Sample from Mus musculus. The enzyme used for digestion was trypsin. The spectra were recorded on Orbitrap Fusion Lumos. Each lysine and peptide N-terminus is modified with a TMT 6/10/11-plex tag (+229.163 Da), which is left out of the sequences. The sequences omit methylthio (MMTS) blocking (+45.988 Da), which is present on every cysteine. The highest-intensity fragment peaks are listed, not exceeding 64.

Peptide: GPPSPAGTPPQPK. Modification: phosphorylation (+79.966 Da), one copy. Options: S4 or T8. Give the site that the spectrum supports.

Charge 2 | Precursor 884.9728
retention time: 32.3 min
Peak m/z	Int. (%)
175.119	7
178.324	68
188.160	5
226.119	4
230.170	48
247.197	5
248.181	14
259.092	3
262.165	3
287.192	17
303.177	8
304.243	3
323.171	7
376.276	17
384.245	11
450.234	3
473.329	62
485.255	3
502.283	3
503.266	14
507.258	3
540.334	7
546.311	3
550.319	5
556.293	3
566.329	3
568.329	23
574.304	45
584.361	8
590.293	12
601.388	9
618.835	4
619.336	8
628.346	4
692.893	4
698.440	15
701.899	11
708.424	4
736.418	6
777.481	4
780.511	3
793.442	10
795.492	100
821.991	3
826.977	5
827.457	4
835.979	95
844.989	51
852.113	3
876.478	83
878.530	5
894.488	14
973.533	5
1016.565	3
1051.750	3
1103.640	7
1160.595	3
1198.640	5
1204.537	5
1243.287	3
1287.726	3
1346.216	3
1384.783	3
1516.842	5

The site turns out to be T8: GPPSPAGT[+79.9663]PPQPK. What is seen for b4 at 568.329, b6 at 736.418 and b7 at 793.442 fits T8 and does not fit S4.

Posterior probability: 99%
Fragment annotation:
- 226.119: internal PQ
- 230.170: tag ion
- 287.192: b1
- 323.171: internal PPQ
- 376.276: y1
- 384.245: b2
- 450.234: internal PPSPA
- 473.329: y2
- 507.258: internal PPSPAG
- 540.334: a4
- 550.319: b4-18
- 568.329: b4
- 584.361: y3-17
- 601.388: y3
- 692.893: y12-98^2+
- 698.440: y4
- 708.424: a6
- 736.418: b6
- 793.442: b7
- 795.492: y5
- 835.979: precursor-98^2+
- 878.530: y6-98
- 973.533: b9-98
- 1103.640: y9-98
- 1198.640: b11-98
- 1287.726: y11-98
- 1384.783: y12-98